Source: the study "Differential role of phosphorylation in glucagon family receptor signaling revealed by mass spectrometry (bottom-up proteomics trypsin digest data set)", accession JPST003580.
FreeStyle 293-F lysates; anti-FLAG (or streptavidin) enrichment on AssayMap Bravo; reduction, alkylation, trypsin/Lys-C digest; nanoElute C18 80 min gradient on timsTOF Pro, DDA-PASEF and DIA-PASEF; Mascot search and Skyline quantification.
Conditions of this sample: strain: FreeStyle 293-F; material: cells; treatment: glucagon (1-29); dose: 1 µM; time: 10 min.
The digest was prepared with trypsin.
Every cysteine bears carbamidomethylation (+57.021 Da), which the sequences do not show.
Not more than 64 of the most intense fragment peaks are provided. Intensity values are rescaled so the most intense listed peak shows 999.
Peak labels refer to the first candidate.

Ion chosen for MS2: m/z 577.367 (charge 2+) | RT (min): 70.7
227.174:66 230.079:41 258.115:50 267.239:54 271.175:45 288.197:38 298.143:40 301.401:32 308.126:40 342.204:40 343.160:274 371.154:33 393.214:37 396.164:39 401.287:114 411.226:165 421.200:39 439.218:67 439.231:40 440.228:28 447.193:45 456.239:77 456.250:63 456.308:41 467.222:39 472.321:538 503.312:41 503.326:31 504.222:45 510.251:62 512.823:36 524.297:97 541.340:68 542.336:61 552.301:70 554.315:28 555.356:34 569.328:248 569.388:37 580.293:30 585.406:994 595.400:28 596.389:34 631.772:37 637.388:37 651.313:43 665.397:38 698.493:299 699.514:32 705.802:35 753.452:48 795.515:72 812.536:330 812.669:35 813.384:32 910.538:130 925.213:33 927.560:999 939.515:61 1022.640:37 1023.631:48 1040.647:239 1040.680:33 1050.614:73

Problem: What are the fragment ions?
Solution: 401.287 y3 +LIR, 472.321 y4 +A, 585.406 y5 +L, 698.493 y6 +L, 812.536 y7 +N, 927.560 y8 +D, 1040.647 y9 +L, 227.174 b2 +LL, 342.204 b3 +D, 456.250 b4 +N, 569.328 b5 +L, 753.452 b7 +LA, 271.175 y2-NH3, 795.515 y7-NH3, 910.538 y8-NH3, 1022.640 y9-H2O, 1023.631 y9-NH3, 439.218 b4-NH3, 552.301 b5-NH3, 665.397 b6-NH3, 230.079 internal DN, 343.160 internal LDN

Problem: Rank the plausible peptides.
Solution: {"LLDNLLALIR": 0.99}

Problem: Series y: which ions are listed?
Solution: y3, y4, y5, y6, y7, y8 and y9.

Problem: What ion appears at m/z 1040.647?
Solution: The peak at m/z 1040.647 comes from y9, that is, the last 9 residues (LDNLLALIR), charge 1+.

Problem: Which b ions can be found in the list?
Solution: b2, b3, b4, b5 and b7.

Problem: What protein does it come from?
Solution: Exportin-5 (XPO5, Q9HAV4), residues 772 to 781.